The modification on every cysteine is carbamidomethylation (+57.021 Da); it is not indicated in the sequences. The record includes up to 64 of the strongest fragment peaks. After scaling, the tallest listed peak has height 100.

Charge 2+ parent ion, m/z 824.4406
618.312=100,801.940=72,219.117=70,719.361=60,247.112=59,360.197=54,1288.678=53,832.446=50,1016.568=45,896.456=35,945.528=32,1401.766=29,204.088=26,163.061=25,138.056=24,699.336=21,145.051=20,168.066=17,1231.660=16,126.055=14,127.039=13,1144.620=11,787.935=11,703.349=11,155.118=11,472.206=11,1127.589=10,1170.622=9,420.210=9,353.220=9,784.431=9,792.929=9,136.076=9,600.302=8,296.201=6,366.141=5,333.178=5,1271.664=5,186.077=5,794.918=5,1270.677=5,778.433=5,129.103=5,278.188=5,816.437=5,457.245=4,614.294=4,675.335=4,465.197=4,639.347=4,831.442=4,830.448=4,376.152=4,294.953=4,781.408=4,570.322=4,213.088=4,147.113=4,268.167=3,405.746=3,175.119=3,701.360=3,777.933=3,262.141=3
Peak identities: 147.113 y1 +K | 262.141 y2 +D | 333.178 y3 +A | 420.210 y4 +S | 618.312 y6 +PT | 719.361 y7 +T | 832.446 y8 +L | 945.528 y9 +L | 1016.568 y10 +A | 1144.620 y11 +Q | 1231.660 y12 +S | 1288.678 y13 +G | 1401.766 y14 +L | 247.112 b2 +M[Oxidation]V | 360.197 b3 +L | 703.349 b7 | 816.437 b8 +L | 129.103 y1-H2O | 600.302 y6-H2O | 1270.677 y13-H2O | 1271.664 y13-NH3 | 296.201 b3-CH4SO | 353.220 b4-CH4SO | 614.294 b6-H2O | 639.347 b7-CH4SO | 219.117 a2 | 472.206 PTSAD internal
Peptide call: M[Oxidation]VLGSQALLTPTSADK
Estimated confidence: confident
Calculated mass: 1646.8549 Da | Precursor mass error: +7.1 ppm | Bond coverage: 13 of 15 | Protein: 2-hydroxyacyl-CoA lyase 2 (ILVBL, A1L0T0) | Species: Homo sapiens | Order not shown by the fragments: M1-V2, P11-T12

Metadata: Source organism: Homo sapiens. Fragmentation | HCD.